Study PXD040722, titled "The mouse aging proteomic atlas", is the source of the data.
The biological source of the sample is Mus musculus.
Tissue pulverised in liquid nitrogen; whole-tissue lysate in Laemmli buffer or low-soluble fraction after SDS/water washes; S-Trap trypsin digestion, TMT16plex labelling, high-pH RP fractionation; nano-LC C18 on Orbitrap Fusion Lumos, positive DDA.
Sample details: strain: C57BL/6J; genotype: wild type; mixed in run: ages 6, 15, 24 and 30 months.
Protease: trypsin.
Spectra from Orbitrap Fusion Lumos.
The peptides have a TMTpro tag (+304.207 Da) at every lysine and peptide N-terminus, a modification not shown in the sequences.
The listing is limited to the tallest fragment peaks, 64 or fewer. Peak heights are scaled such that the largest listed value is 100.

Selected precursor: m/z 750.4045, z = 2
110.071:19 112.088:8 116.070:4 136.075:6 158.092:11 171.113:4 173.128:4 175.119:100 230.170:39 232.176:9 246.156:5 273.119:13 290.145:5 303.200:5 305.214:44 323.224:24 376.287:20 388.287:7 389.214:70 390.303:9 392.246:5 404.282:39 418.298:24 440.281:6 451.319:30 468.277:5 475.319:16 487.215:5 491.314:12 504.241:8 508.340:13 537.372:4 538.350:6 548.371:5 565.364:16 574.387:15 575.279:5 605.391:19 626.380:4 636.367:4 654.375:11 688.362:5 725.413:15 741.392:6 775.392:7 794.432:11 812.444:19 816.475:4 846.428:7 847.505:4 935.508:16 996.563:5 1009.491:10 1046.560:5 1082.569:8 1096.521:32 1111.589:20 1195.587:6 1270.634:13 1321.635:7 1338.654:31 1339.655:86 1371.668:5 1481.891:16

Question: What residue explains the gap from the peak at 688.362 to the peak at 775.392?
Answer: The gap equals 87.030 and corresponds to serine (S), which has a residue mass of 87.032.

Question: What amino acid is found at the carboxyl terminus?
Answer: R, arginine.

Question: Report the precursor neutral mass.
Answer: Neutral mass = 2 × (m/z − 1.00728) = 1498.794 Da.

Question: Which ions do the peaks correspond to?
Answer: 175.119 (y1 +R), 290.145 (y2 +D), 389.214 (y3 +V), 504.241 (y4 +D), 575.279 (y5 +A), 688.362 (y6 +L), 775.392 (y7 +S), 846.428 (y8 +A), 1009.491 (y9 +Y), 1096.521 (y10 +S), 404.282 (b1 +V), 491.314 (b2 +S), 654.375 (b3 +Y), 725.413 (b4 +A), 812.444 (b5 +S), 996.563 (b7 +LA), 1111.589 (b8 +D), 158.092 (y1-NH3), 273.119 (y2-NH3), 487.215 (y4-NH3), 636.367 (b3-H2O), 794.432 (b5-H2O), 376.287 (a1), 626.380 (a3), 741.392 (p-H2O^2+), 112.088 (Imm-R-NH3), 136.075 (Imm-Y), 305.214 (tag ion)

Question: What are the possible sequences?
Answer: VSYASLADVDR
Estimated confidence: almost certain

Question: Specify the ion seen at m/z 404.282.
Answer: That's b1 at m/z 404.282, in other words the first residue (V), charge 1+.

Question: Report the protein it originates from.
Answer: Mitochondrial 10-formyltetrahydrofolate dehydrogenase (Aldh1l2, Q8K009), residues 474 to 484.

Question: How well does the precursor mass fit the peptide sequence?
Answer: The calculated m/z comes out at 750.4049, for an error of -0.5 ppm.